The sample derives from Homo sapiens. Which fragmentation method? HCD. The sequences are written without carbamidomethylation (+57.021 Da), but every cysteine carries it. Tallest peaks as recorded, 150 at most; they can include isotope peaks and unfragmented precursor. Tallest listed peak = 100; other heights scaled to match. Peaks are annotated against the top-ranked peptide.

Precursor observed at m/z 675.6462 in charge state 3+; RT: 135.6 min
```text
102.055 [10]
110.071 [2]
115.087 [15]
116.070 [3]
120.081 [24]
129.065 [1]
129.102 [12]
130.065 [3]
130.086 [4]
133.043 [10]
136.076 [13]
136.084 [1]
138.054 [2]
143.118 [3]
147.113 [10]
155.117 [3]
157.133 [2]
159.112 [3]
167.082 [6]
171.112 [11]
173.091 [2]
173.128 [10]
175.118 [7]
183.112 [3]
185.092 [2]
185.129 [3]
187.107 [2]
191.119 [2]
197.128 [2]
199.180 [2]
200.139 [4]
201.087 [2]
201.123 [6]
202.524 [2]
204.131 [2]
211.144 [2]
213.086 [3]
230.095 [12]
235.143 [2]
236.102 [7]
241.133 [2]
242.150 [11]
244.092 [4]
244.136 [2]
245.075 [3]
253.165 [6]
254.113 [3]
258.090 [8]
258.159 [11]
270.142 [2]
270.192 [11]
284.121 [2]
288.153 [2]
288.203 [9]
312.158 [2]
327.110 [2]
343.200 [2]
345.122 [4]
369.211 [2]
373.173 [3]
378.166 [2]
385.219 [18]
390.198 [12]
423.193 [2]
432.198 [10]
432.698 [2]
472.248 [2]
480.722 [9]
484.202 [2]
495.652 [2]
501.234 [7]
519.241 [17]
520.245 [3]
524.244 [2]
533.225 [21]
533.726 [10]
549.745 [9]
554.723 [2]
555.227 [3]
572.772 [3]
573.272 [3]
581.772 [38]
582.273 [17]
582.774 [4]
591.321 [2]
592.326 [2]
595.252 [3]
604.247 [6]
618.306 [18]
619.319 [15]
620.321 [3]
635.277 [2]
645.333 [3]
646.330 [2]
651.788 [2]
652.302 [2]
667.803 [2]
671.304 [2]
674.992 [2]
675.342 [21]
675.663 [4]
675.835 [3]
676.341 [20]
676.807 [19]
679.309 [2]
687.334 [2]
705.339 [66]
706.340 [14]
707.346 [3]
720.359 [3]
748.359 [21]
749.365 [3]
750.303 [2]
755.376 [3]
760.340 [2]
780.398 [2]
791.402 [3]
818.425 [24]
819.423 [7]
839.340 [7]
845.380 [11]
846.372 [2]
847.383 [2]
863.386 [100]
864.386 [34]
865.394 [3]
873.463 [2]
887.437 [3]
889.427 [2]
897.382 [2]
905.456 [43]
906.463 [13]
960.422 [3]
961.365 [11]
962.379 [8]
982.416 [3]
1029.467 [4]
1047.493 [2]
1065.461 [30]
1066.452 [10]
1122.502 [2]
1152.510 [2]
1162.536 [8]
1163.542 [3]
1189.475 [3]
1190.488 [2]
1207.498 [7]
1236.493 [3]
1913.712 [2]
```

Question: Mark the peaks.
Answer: y1 147.11; y3 390.20; y4 519.24; y5 618.31; y6 705.34; y7 818.43; y8 905.46; y10 1162.54; y10++ 581.77; b2 270.19; b3 385.22; b4 472.25; b5 619.32; b6 748.36; b7 863.39; b7++ 432.20; b8++ 480.72; b10 1207.50; b10++ 604.25; y1-H2O 129.10; y1-NH3 130.09; y3-NH3 373.17; y4-H2O 501.23; y6-H2O 687.33; y8-H2O 887.44; y9-H2O++ 524.24; y10-H2O++ 572.77; b2-NH3 253.17; b7-H2O 845.38; b7-H2O++ 423.19; b10-H2O++ 595.25; b11-H2O++ 651.79; a5 591.32; internal SV-CO 159.11; internal SL-CO 173.13; internal SL-H2O 183.11; internal DP-CO 185.09; internal SV 187.11; internal SL 201.12; internal DP 213.09; internal PC-CO 230.10; internal EN 244.09; internal ED 245.08; internal PC 258.09; internal SLS-H2O 270.14; internal SLS 288.15; internal PCS-H2O 327.11; internal PCS 345.12; Imm-E 102.06; Imm-F 120.08; Imm-C(cam) 133.04; b7++ isotope 432.70; y4 isotope 520.25; y10-H2O++ isotope 573.27; y10++ isotope 582.27; y10++ 2nd isotope 582.77; a5 isotope 592.33; b5 isotope 620.32; y6 isotope 706.34; y6 2nd isotope 707.35; b6 isotope 749.37; y7 isotope 819.42; b7 isotope 864.39; b7 2nd isotope 865.39; y8 isotope 906.46; y10 isotope 1163.54

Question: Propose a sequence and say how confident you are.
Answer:
1. IRN[Deamidated]SFEDPCSLSVENEK	high

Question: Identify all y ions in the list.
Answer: y1, y3, y4, y5, y6, y7, y8 and y10.

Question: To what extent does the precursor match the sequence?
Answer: The computed m/z is 675.6458; the error is therefore +0.5 ppm.